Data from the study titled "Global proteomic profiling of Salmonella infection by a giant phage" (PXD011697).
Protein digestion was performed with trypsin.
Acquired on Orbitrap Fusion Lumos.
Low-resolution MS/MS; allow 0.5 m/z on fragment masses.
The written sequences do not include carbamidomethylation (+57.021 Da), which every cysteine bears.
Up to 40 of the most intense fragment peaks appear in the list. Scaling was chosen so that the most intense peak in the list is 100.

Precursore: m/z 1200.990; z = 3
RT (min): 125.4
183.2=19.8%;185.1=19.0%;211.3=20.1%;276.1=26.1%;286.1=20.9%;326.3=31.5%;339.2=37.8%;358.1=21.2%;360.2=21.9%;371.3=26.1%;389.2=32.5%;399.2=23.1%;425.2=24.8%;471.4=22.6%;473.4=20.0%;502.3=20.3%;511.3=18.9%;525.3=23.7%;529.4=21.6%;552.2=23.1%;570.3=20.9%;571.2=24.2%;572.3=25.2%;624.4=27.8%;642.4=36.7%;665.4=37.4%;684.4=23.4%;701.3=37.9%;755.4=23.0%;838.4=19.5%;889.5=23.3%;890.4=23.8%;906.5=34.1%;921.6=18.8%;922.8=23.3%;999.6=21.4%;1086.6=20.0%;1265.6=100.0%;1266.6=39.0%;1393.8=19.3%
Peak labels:
276.1 → y2
389.2 → y3
502.3 → y4
665.4 → y5
906.5 → y7
511.3 → y8++
1265.6 → y10
1393.8 → y11
286.1 → b3
399.2 → b4
642.4 → b7
755.4 → b8
889.5 → y7-NH3
525.3 → b6-H2O
624.4 → b7-H2O
838.4 → b9-H2O
371.3 → y3-H2O or a4
1266.6 → y10 iso1
Plausible peptides:
1. TALLSGVLTTVPVEVM(ox)EPLQLQPFDQIYLLTR: 90%
Modified residues: oxidation on M16
Formula: C165H270N38O49S